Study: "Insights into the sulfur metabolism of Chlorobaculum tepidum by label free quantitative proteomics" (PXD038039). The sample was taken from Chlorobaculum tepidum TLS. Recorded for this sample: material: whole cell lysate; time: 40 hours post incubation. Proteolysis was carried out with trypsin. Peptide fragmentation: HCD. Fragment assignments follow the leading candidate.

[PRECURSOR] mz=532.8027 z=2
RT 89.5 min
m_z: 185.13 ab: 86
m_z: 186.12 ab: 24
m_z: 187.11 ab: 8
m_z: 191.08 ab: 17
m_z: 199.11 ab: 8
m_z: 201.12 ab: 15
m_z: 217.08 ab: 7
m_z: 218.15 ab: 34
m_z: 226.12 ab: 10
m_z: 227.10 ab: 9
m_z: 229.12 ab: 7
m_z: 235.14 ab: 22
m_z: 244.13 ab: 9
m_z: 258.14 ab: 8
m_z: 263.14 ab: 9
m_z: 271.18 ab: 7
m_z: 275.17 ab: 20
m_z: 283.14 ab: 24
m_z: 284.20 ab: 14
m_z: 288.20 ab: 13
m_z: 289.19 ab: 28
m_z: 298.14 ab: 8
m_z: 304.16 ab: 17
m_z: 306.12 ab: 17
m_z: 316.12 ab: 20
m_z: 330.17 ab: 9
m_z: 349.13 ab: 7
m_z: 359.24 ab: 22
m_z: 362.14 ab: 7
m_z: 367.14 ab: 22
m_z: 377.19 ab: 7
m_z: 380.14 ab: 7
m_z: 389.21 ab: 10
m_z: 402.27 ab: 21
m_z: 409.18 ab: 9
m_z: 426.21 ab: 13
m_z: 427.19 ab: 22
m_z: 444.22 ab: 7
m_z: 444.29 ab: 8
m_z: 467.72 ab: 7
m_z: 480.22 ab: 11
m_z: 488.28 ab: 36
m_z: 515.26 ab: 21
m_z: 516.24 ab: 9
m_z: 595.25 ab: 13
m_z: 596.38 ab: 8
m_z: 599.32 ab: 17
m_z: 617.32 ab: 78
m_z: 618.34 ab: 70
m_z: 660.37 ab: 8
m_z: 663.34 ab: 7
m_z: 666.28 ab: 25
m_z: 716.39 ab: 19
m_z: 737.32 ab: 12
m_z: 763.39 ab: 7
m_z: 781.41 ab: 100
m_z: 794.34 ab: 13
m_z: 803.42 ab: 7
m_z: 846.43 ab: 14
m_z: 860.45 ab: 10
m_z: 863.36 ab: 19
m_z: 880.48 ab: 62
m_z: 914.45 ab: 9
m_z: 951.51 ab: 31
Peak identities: 218.15 [y2 +AK]; 289.19 [y3 +A]; 402.27 [y4 +I]; 618.34 [y6 +SE]; 781.41 [y7 +Y]; 880.48 [y8 +V]; 951.51 [y9 +A]; 185.13 [b2 +LA]; 284.20 [b3 +V]; 663.34 [b6 +YSE]; 201.12 [y2-NH3]; 271.18 [y3-H2O]; 763.39 [y7-H2O]; 330.17 [int(SEI)]; 362.14 [int(YSE-H2O)]; 380.14 [int(YSE)]
Sequence: LAVYSEIAAK (0.99)
Modifications: none
Molecular formula: C49H81N11O15
Precursor error: -0.5 ppm
Explained intensity: 41%
Bonds covered: 7 of 9
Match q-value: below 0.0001
Order taken from the database: S5-E6, A9-K10
Likely also present: DNHIDAAGSVEEAIR (3+), giving 288.20 [y2]; 359.24 [y3]; 367.14 [b3]; 480.22 [b4]; 488.28 [y4]; 595.25 [b5]; 617.32 [y5]; 666.28 [b6]; 716.39 [y6]; 737.32 [b7]; 794.34 [b8]; 803.42 [y7]; 860.45 [y8]